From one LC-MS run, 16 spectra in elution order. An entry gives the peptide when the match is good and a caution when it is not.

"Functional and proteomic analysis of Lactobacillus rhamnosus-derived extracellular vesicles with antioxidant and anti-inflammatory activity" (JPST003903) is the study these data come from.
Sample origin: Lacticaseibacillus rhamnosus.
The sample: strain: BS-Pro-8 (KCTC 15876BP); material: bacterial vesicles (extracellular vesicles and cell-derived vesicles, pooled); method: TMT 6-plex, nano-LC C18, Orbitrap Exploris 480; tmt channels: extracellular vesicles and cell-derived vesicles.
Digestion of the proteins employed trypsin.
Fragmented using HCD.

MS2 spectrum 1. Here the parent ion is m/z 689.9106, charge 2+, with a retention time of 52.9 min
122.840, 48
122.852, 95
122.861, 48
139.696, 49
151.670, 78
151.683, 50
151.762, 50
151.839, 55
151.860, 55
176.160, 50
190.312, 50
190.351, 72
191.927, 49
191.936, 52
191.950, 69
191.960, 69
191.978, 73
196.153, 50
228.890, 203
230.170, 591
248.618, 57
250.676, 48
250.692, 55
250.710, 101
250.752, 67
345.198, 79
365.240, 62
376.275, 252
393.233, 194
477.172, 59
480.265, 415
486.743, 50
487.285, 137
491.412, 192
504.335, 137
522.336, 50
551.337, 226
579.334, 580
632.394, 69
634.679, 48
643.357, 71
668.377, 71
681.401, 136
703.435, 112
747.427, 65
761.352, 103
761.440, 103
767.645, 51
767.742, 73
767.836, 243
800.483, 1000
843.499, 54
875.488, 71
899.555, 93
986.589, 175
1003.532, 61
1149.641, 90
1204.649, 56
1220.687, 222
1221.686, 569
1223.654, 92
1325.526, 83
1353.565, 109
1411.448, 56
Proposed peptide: [+229.1629]-YSVPAQQK[+229.1629] (99%)
Peak labels: whole tag 230.17 | a1 365.24 | y1 376.28 | b1 393.23 | b2 480.27 | y2 504.34 | a3 551.34 | b3 579.33 | y3 632.39 | precursor-NH3²⁺ 681.40 | y4 703.44 | b5 747.43 | y5 800.48 | b6 875.49 | y6 899.56 | y7 986.59 | b7 1003.53

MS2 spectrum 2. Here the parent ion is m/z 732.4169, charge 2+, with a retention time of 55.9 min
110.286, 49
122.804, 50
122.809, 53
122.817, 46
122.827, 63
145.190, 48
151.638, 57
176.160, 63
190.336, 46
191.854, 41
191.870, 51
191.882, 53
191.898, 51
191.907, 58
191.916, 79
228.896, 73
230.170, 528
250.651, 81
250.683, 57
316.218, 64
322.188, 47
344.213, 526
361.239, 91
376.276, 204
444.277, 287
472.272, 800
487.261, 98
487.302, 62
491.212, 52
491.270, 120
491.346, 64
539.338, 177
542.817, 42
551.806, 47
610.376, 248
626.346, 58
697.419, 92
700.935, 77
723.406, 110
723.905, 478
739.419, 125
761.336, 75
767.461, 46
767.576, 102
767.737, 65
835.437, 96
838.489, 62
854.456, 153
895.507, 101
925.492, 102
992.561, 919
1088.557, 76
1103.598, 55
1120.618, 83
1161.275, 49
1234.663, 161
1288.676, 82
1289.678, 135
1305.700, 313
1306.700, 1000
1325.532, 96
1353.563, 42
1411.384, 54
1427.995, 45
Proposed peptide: [+229.1629]-NQPGVEAYK[+229.1629] (99%)
Peak labels: whole tag 230.17 | a1 316.22 | b1 344.21 | y1 376.28 | a2 444.28 | b2 472.27 | y2 539.34 | y8-H2O²⁺ 551.81 | y3 610.38 | b4 626.35 | precursor-H2O²⁺ 723.41 | precursor-NH3²⁺ 723.91 | y4 739.42 | y5 838.49 | b6 854.46 | y6 895.51 | b7 925.49 | y7 992.56 | b8 1088.56 | y8-NH3 1103.60 | y8 1120.62

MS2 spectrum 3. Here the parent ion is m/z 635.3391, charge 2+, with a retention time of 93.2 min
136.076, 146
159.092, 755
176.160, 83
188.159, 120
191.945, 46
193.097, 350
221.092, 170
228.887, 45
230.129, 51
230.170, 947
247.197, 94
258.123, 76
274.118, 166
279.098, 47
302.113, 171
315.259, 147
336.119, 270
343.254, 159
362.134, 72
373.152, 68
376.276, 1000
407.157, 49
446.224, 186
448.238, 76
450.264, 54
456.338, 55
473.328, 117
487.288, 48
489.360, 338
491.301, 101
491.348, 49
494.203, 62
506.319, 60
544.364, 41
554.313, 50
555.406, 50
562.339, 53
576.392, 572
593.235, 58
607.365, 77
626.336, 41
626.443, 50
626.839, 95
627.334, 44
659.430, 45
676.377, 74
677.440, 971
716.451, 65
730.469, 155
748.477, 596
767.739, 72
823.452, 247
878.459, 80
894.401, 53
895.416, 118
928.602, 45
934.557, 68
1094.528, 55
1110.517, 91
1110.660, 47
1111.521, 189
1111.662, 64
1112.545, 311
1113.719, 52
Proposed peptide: GYDWATSIK[+229.1629] (99%)
Peak labels: immonium Y 136.08 | immonium W 159.09 | a2 193.10 | b2 221.09 | internal-WA-CO 230.13 | whole tag 230.17 | internal-WA 258.12 | internal-DW-CO 274.12 | internal-YD 279.10 | internal-DW 302.11 | b3 336.12 | internal-DWA 373.15 | y1 376.28 | y2 489.36 | y3 576.39 | b5 593.24 | precursor-H2O²⁺ 626.34 | y4-H2O 659.43 | y4 677.44 | y5-H2O 730.47 | y5 748.48 | b8 894.40 | y6 934.56

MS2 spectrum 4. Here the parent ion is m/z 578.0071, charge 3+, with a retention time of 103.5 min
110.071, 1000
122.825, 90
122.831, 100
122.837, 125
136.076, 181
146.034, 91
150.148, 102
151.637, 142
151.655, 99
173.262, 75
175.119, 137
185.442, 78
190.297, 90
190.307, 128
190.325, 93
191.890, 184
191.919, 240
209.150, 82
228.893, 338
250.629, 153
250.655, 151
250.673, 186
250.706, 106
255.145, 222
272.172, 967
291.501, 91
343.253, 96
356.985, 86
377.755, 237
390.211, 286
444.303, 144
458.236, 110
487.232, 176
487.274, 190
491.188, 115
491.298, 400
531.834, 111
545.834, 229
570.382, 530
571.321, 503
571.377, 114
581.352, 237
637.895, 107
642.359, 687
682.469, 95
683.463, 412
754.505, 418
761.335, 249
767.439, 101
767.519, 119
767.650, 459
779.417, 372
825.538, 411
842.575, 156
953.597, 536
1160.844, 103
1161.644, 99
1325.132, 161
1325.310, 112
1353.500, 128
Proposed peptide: [+229.1629]-LLNLAAQHALGEPR (99%)
Peak labels: immonium H 110.07 | y1 175.12 | y2-NH3 255.15 | y2 272.17 | b1 343.25 | y7²⁺ 390.21 | y4 458.24 | b8²⁺ 545.83 | b3 570.38 | y5 571.32 | b9²⁺ 581.35 | b10²⁺ 637.90 | y6 642.36 | b4 683.46 | b5 754.51 | y7 779.42 | b6 825.54 | b7 953.60

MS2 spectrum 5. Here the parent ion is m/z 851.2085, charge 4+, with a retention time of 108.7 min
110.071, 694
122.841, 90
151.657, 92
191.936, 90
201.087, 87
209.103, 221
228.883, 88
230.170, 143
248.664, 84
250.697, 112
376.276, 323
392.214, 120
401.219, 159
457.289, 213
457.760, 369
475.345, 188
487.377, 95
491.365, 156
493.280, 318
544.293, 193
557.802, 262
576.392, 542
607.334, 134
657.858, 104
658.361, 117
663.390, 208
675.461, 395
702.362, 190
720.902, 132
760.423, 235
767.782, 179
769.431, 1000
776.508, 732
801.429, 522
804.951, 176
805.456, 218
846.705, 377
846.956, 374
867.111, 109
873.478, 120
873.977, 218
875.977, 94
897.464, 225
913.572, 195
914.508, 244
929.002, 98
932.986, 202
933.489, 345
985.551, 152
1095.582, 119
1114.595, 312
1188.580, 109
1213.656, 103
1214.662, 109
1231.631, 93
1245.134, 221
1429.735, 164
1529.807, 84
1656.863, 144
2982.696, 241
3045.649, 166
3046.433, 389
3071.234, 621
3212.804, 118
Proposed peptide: [+229.1629]-AQDGTVLAEVTDVQHAPN[+0.9840]GQNLHTVTVK[+229.1629] (98%)
Peak labels: immonium H 110.07 | internal-AE 201.09 | internal-HA 209.10 | whole tag 230.17 | y1 376.28 | y6²⁺ 457.29 | y2 475.35 | b3 544.29 | y3 576.39 | y16³⁺ 658.36 | y10²⁺ 663.39 | y4 675.46 | b5 702.36 | y11²⁺ 720.90 | y12-H2O²⁺ 760.42 | y12²⁺ 769.43 | y5 776.51 | b6 801.43 | y13²⁺ 804.95 | y13²⁺ M+1 805.46 | precursor-H2O⁴⁺ 846.71 | precursor-NH3⁴⁺ 846.96 | y14²⁺ 873.48 | y14²⁺ M+1 873.98 | b15²⁺ 897.46 | y6 913.57 | b7 914.51 | y15-NH3²⁺ 929.00 | b16²⁺ 932.99 | b16²⁺ M+1 933.49 | b8 985.55 | b9 1114.60 | b21²⁺ 1188.58 | b10 1213.66 | b10 M+1 1214.66 | b22²⁺ 1245.13 | b12 1429.74 | b14 1656.86

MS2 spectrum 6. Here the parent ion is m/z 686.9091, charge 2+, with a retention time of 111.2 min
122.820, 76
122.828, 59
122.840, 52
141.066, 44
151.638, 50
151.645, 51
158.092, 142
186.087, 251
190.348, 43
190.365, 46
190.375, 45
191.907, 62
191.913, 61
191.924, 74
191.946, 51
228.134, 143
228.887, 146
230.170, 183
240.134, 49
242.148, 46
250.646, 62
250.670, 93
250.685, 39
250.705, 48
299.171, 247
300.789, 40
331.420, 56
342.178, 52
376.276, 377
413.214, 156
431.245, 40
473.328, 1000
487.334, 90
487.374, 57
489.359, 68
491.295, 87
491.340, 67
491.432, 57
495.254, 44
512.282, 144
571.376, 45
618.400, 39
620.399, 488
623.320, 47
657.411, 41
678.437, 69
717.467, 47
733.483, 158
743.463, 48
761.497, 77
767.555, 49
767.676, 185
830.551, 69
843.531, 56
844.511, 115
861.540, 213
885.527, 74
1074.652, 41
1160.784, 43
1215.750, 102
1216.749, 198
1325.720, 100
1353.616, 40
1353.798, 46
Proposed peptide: NALNVQIFPK[+229.1629] (99%)
Peak labels: a2 158.09 | b2 186.09 | internal-LN 228.13 | whole tag 230.17 | internal-QI 242.15 | b3 299.17 | internal-NVQ 342.18 | y1 376.28 | b4 413.21 | y2 473.33 | b5-NH3 495.25 | b5 512.28 | y3 620.40 | b6-NH3 623.32 | y4 733.48 | y5-NH3 844.51 | y5 861.54 | y7 1074.65

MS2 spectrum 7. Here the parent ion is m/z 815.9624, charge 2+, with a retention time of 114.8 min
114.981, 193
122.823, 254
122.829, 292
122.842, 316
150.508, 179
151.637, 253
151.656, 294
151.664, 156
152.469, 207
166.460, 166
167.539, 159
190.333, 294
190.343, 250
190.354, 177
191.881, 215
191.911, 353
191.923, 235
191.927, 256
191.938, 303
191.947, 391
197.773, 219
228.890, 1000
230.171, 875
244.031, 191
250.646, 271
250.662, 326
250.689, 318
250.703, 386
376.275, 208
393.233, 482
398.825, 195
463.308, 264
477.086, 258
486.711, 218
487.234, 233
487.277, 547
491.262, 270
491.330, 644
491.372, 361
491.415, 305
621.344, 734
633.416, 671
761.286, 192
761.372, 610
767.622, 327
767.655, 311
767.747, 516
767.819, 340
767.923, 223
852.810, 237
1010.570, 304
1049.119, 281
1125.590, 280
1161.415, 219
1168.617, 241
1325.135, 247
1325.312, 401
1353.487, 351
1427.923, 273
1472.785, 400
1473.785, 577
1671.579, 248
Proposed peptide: [+229.1629]-YIDYVN[+0.9840]GISK[+229.1629] (98%)
Peak labels: whole tag 230.17 | y1 376.28 | b1 393.23 | y2 463.31 | b3 621.34 | y4 633.42 | y7 1010.57 | y8 1125.59 | b8 1168.62

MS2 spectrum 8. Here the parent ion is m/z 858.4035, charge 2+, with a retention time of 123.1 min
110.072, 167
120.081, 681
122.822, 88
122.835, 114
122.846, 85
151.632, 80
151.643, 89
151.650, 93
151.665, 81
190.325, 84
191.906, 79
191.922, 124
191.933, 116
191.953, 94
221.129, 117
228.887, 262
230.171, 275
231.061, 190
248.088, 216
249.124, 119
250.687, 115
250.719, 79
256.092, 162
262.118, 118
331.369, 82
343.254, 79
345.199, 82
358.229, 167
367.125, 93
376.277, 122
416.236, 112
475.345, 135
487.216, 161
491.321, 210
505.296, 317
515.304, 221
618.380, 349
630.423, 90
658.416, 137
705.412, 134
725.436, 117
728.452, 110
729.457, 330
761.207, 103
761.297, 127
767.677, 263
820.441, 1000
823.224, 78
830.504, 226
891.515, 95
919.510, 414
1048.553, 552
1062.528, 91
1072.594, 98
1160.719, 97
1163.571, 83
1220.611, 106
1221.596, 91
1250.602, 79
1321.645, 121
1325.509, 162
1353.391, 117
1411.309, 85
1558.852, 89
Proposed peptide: [+229.1629]-QFISDVEN[+0.9840]GTFND (99%)
Peak labels: immonium F 120.08 | internal-TF-CO 221.13 | whole tag 230.17 | y2-NH3 231.06 | y2 248.09 | internal-TF 249.12 | internal-FN 262.12 | b1 358.23 | b2 505.30 | b3 618.38 | b4 705.41 | b5 820.44 | a6 891.52 | b6 919.51 | b7 1048.55 | b8 1163.57 | b9 1220.61 | b10 1321.65

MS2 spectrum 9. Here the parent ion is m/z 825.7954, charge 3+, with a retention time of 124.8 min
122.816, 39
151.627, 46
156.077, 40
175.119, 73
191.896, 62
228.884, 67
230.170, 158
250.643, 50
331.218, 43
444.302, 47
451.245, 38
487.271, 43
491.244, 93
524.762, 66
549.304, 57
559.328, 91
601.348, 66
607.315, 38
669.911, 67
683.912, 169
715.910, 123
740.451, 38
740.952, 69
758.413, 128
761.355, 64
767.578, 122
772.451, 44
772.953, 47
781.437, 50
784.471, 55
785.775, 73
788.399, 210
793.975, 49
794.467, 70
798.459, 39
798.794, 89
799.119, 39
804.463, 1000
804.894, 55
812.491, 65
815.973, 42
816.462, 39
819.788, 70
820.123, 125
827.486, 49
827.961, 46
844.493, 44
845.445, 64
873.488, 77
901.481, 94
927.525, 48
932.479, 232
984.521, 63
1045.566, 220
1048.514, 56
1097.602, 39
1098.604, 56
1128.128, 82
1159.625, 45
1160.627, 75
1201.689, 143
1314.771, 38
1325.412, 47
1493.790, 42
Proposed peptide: [+229.1629]-LTN[+0.9840]NDLAK[+229.1629]VMFDRHSVR (60%)
Peak labels: y1 175.12 | whole tag 230.17 | b2 444.30 | b3 559.33 | b5 788.40 | precursor-H2O³⁺ 819.79 | precursor-H2O³⁺ M+1 820.12 | y12²⁺ 844.49 | a6 873.49 | b6 901.48

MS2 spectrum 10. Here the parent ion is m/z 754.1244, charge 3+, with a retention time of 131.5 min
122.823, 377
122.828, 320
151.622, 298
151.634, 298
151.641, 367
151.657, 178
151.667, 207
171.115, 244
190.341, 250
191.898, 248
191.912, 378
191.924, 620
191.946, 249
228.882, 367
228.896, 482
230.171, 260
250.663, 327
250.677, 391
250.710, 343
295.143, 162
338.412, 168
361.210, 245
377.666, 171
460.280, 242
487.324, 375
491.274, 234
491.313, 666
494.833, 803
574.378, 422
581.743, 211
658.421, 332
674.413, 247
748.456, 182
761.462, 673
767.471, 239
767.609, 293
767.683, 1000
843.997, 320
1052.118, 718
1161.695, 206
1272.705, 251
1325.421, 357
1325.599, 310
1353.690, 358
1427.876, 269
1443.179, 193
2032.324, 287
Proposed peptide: [+229.1629]-MVLTGVDLVDGK[+229.1629]PTK[+229.1629] (70%)
Peak labels: whole tag 230.17 | b1 361.21 | b2 460.28 | y5²⁺ 494.83 | y3 574.38 | y8²⁺ 658.42 | b4 674.41 | precursor-NH3³⁺ 748.46 | b12²⁺ 844.00 | b10 1272.71

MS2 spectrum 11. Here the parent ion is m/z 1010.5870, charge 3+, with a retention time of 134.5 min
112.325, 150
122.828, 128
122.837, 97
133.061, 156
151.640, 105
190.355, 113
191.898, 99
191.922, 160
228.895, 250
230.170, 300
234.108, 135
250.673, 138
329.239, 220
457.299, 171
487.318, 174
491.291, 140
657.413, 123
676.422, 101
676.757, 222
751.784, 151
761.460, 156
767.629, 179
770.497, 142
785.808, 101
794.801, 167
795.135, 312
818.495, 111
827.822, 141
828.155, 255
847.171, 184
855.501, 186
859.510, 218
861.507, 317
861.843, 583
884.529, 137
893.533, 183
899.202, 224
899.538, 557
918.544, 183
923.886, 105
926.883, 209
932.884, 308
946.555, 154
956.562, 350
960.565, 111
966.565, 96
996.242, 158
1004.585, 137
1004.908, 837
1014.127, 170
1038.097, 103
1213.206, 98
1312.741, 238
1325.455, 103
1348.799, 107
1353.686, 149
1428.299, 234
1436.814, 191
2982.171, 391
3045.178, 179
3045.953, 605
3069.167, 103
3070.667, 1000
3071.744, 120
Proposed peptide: [+229.1629]-VQSIIADQLDK[+229.1629]K[+229.1629]PEEVTLTTN (90%)
Peak labels: y1 133.06 | whole tag 230.17 | y2 234.11 | b1 329.24 | b2 457.30 | b4 657.41 | b5 770.50 | y11²⁺ 859.51 | b7 956.56 | precursor-H2O³⁺ 1004.59 | precursor-NH3³⁺ 1004.91 | b12²⁺ 1014.13 | b10 1312.74

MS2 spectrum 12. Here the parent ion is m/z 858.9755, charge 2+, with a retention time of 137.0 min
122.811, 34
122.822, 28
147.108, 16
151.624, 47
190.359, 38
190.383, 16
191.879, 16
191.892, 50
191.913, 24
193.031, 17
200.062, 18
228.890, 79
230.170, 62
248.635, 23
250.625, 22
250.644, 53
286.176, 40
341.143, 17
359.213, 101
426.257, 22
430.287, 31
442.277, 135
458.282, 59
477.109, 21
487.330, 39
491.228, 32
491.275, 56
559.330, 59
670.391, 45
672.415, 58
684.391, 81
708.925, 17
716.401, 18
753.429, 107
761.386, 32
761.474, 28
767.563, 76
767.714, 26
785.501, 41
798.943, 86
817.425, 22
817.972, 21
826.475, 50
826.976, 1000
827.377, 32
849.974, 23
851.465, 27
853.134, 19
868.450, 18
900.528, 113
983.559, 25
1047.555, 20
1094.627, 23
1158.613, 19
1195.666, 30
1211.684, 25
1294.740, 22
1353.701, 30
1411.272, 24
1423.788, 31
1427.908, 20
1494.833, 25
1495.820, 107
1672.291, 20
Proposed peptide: [+229.1629]-EVTLLDM[+15.9949]IDRPLG (99%)
Peak labels: whole tag 230.17 | y3 286.18 | b1 359.21 | a2 430.29 | y4 442.28 | b2 458.28 | b3 559.33 | y6 670.39 | b4 672.42 | y7-CH4SO 753.43 | b5 785.50 | y7 817.43 | precursor-CH4SO²⁺ 826.98 | precursor-H2O²⁺ 849.97 | y8-CH4SO 868.45 | b6 900.53 | b7-CH4SO 983.56 | b7 1047.56 | y10-CH4SO 1094.63 | y10 1158.61 | y11-CH4SO 1195.67 | y12-CH4SO 1294.74

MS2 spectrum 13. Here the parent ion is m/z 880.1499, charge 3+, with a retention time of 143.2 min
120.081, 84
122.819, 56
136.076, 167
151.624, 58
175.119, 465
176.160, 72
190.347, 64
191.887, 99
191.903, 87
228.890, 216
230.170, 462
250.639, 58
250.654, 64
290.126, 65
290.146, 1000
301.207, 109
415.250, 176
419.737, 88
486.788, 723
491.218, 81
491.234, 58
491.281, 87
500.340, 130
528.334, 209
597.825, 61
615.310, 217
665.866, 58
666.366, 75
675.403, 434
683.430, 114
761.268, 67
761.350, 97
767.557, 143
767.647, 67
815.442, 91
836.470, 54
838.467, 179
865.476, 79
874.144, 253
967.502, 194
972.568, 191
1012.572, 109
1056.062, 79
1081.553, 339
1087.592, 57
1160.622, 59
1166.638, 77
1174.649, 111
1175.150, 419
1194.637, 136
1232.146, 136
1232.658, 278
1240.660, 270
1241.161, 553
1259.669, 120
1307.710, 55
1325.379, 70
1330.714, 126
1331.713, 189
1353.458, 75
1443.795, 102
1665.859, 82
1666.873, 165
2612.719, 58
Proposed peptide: [+229.1629]-ANLFYENILATADK[+229.1629]PLDDR selected as M+1 (99%)
Peak labels: immonium F 120.08 | immonium Y 136.08 | y1 175.12 | whole tag 230.17 | y2 290.15 | b1 301.21 | b2 415.25 | y6²⁺ 486.79 | a3 500.34 | b3 528.33 | y5 615.31 | y10²⁺ 665.87 | y10²⁺ M+1 666.37 | b4 675.40 | internal-DK[+229.1629]PL 683.43 | b5 838.47 | precursor-NH3³⁺ 874.14 | b6 967.50 | y6 972.57 | b7 1081.55 | y7 1087.59 | a8 1166.64 | b17²⁺ 1174.65 | b17²⁺ M+1 1175.15 | b8 1194.64 | y9 1259.67 | b9 1307.71 | y10 1330.71 | y10 M+1 1331.71 | y11 1443.80 | b13 1665.86 | b13 M+1 1666.87

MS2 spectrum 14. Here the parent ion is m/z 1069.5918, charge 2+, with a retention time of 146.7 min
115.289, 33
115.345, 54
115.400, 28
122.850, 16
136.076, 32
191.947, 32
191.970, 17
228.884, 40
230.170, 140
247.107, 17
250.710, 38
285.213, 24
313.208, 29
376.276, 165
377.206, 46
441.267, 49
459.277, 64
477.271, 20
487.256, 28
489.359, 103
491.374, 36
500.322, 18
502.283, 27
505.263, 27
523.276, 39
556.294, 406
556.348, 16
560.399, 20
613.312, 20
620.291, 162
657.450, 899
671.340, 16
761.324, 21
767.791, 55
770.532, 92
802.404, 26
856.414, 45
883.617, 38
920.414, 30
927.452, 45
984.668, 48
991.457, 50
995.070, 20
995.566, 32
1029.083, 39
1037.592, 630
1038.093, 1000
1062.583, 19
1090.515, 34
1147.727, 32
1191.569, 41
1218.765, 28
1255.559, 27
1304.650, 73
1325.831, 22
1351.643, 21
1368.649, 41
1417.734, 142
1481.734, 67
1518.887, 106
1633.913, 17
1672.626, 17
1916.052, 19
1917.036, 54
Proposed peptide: [+229.1629]-M[+15.9949]QN[+0.9840]GGWAYTLIPALK[+229.1629] (99%)
Peak labels: immonium Y 136.08 | whole tag 230.17 | y1 376.28 | b1 377.21 | b2-CH4SO 441.27 | a2 477.27 | b2-H2O 487.26 | y2 489.36 | b2 505.26 | b3-CH4SO 556.29 | y3 560.40 | b4-CH4SO 613.31 | b3 620.29 | y4 657.45 | y5 770.53 | b6-CH4SO 856.41 | y6 883.62 | b6 920.41 | b7-CH4SO 927.45 | y7 984.67 | b7 991.46 | precursor-CH4SO²⁺ 1037.59 | precursor-CH4SO²⁺ M+1 1038.09 | b8-CH4SO 1090.52 | y8 1147.73 | b9-CH4SO 1191.57 | y9 1218.77 | b9 1255.56 | b10-CH4SO 1304.65 | b10 1368.65 | b11-CH4SO 1417.73 | b11 1481.73 | y12 1518.89 | y13 1633.91

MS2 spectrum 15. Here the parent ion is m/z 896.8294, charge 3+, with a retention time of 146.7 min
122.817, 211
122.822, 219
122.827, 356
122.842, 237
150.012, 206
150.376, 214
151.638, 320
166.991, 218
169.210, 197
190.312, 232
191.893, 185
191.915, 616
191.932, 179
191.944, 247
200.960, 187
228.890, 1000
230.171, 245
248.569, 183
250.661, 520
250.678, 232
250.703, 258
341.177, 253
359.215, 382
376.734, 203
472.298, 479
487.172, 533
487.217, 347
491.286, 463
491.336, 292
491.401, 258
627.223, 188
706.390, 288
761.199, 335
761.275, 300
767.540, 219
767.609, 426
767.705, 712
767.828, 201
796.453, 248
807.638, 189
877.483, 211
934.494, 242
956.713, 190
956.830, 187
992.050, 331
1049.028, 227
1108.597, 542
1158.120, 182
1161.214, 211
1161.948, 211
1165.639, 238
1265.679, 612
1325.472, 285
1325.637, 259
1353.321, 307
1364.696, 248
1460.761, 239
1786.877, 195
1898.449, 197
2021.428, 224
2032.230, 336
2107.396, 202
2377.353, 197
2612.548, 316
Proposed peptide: [+229.1629]-EIPNVGEEALK[+229.1629]DLDEFGVVR selected as M+1 (50%)
Peak labels: whole tag 230.17 | b1 359.22 | b2 472.30 | y6 706.39 | b12²⁺ 877.48 | y8 934.49 | y18²⁺ 1108.60 | b17²⁺ 1158.12

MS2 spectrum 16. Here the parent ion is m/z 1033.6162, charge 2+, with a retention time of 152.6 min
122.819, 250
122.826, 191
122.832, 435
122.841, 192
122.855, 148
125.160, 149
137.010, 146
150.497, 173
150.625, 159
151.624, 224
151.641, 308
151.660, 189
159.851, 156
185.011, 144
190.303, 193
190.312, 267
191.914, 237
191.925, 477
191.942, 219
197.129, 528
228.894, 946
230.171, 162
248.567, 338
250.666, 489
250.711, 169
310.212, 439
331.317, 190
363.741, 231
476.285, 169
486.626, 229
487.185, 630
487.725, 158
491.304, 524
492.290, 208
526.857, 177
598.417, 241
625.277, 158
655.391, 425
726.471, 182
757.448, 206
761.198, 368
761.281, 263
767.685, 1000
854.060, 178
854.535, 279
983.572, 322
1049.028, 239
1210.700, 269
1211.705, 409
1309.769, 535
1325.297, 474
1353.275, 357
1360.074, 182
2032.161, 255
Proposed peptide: [+229.1629]-AILAGAQELNVPVIIQTS (70%)
Peak labels: whole tag 230.17 | b4 598.42 | b6 726.47 | y7 757.45 | b7 854.54 | b8 983.57 | b10 1210.70 | b11 1309.77